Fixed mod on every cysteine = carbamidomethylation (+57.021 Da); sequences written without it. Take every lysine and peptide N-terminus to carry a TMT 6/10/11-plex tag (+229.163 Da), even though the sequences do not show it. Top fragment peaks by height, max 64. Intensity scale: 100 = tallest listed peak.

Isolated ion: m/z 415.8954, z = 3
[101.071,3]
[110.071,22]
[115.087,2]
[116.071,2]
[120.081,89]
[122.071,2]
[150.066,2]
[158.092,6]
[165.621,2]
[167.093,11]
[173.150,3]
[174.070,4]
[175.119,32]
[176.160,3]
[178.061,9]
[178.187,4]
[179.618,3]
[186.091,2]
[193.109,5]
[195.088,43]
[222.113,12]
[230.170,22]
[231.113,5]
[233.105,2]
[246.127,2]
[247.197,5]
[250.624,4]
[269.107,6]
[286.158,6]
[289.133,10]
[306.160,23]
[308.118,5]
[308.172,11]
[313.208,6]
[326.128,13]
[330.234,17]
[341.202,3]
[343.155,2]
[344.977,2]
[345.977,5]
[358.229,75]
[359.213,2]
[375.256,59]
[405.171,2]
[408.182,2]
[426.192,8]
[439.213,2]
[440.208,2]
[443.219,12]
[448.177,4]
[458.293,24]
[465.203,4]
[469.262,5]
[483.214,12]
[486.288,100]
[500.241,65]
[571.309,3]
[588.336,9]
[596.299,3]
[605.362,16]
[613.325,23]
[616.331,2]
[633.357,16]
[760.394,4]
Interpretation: QQFLGHMR
Match confidence: confident
Mass error: -0.6 ppm; Explained intensity: 80%; Backbone bonds with an ion: 7 of 7; Measured neutral mass: 1244.664 Da; Order not fixed by the main ion series: none
Fragment matches: 486.29 [b2]; 120.08 [immonium F]; 358.23 [b1]; 500.24 [y4]; 195.09 [internal-GH]; 175.12 [y1]; 458.29 [a2]; 306.16 [y2]; 613.33 [y5]; 110.07 [immonium H]; 230.17 [tag ion]; 330.23 [a1]; 605.36 [a3]; 633.36 [b3]; 326.13 [internal-GHM]; 483.21 [y4-17]; 443.22 [y3]; 222.11 [y3^2]; 308.17 [internal-LGH]; 167.09 [internal-GH-28]; 289.13 [y2-17]; 426.19 [y3-17]; 269.11 [internal-HM]; 158.09 [y1-17]; 469.26 [b2-17]; 250.62 [y4^2]; 760.39 [y6]; 101.07 [immonium Q]; 596.30 [y5-17]; 616.33 [b3-17]; 439.21 [internal-LGHM]

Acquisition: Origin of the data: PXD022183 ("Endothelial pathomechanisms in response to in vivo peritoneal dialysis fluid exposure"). The sample under study is from Homo sapiens. The protease here was trypsin. Spectra from Q Exactive, fragmentation method HCD.